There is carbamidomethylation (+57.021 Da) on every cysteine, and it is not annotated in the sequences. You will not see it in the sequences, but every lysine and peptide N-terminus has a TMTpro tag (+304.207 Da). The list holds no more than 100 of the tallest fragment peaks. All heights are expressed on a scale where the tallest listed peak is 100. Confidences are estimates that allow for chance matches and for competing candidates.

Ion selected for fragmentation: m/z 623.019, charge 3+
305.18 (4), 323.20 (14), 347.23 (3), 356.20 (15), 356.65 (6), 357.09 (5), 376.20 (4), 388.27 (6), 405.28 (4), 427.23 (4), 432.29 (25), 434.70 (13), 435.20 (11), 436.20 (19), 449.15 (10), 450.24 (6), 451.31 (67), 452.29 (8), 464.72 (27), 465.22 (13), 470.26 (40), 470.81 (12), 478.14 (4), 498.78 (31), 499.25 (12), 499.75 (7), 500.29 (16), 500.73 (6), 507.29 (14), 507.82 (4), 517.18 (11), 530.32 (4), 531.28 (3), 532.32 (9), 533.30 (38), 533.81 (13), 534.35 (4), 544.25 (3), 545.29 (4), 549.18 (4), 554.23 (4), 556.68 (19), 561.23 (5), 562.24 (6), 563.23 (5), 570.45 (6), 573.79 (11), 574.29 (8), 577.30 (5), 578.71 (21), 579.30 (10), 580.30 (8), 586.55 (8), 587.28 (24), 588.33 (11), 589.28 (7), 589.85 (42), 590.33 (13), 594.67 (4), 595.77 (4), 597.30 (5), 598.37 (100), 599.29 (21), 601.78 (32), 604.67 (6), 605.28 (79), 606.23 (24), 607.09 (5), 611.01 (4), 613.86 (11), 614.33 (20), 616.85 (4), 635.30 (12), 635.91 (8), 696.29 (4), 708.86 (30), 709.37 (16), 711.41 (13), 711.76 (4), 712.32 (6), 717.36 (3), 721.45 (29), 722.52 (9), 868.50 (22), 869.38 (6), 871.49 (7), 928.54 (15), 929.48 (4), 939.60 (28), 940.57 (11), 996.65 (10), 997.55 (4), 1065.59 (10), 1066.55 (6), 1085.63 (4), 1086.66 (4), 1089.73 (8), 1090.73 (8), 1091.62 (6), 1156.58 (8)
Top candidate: GFLVFAGCLM[Oxidation]K, probability 0.99
Modifications: oxidation on M10 | Molecular formula: C74[13C]14H141N15[15N]4O20S2 | Matched intensity: 45% | Backbone bonds with an ion: 7 of 10
Annotation:
m/z 356.20: y3++
m/z 434.70: b5++
m/z 436.20: y4++
m/z 451.31: y1
m/z 452.29: y1 isotope
m/z 464.72: y5++
m/z 470.26: b6++
m/z 498.78: b7++
m/z 500.29: y6++
m/z 573.79: y7++
m/z 578.71: b8++
m/z 598.37: y2
m/z 599.29: y2 isotope
m/z 635.30: b9++
m/z 708.86: b10++
m/z 711.41: y3
m/z 721.45: b4
m/z 722.52: b4 isotope
m/z 868.50: b5
m/z 869.38: b5 isotope
m/z 871.49: y4
m/z 928.54: y5
m/z 929.48: y5 isotope
m/z 939.60: b6
m/z 940.57: b6 isotope
m/z 996.65: b7
m/z 997.55: b7 isotope
m/z 1156.58: b8

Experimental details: The sample originates from Homo sapiens. Sample details: strain: Ramos; material: cells; extract: streptavidin enrichment of probe-labelled proteins (protein-directed ABPP); method: TMT multiplex, MS3, Orbitrap; multiplexed conditions: DMSO or competitors FWG-1A, FWG-1B, FWG-2A, FWG-2B (50 µM, 3 h) followed by alkyne probes FWG-3A, FWG-3B, FWG-4A, FWG-4B (10 µM, 1 h); fraction: 03. The proteins underwent trypsin digestion. Method used for fragmentation: CID. Fragment m/z values are accurate only to about 0.5.